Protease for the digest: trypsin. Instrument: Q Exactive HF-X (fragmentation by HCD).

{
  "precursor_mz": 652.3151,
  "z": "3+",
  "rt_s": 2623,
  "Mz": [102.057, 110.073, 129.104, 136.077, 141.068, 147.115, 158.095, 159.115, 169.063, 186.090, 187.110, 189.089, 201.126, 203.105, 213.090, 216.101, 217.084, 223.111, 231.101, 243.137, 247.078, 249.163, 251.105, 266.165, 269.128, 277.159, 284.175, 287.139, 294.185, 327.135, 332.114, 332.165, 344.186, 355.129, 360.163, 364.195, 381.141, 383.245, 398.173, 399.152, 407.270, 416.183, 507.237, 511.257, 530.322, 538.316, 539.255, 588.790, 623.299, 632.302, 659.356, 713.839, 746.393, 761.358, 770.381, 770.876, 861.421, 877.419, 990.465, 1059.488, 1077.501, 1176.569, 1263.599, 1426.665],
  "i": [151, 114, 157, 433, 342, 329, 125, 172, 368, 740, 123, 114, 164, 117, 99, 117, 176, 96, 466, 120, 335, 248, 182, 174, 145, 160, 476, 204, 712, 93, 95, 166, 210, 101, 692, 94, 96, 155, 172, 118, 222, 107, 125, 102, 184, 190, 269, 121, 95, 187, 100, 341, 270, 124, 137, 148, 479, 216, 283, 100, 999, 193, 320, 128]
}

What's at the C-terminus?
The residue is lysine (K).

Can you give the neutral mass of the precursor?
From (m/z − 1.00728) × 3 we get 1953.923 Da.

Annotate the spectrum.
ion	m/z
imm E	102.057
imm H	110.073
y1-H2O	129.104
imm Y	136.077
y1	147.115
a2	158.095
int. SV-CO	159.115
b2-NH3	169.063
b2	186.090
int. SV	187.110
int. SE-CO	189.089
int. TE-CO	203.105
int. TE-H2O	213.090
int. NT	216.101
int. SE	217.084
int. YS-CO	223.111
int. TE	231.101
int. EI	243.137
int. IY-CO	249.163
int. YS	251.105
y2-H2O	266.165
b3-H2O	269.128
int. IY	277.159
y2	284.175
b3	287.139
int. SED	332.114
int. TEI	344.186
y3	383.245
b4-H2O	398.173
b4-NH3	399.152
b4	416.183
b5-H2O	511.257
y4	530.322
y9^2+	539.255
y10^2+	588.790
y11-H2O^2+	623.299
y11^2+	632.302
y5	659.356
y12^2+	713.839
y6	746.393
b7-H2O	761.358
y13^2+	770.381
y7	861.421
y8	990.465
y9-H2O	1059.488
y9	1077.501
y10	1176.569
y11	1263.599
y12	1426.665

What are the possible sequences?
ANTEIYSVSEDSEFVHK, 99%

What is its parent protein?
Alkyl hydroperoxide reductase C (KII88_07190, A0AB35G026, Leuconostoc gelidum), residues 66 to 82; it is shared, with other genes numbering 1.

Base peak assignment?
m/z 1077.501 is due to y9, that is, the last 9 residues (SEDSEFVHK), charge 1+.

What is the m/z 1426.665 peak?
m/z 1426.665 represents y12, namely the last 12 residues (YSVSEDSEFVHK), charge 1+.

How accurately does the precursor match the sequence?
The computed m/z is 652.3058; the error is therefore +14.2 ppm.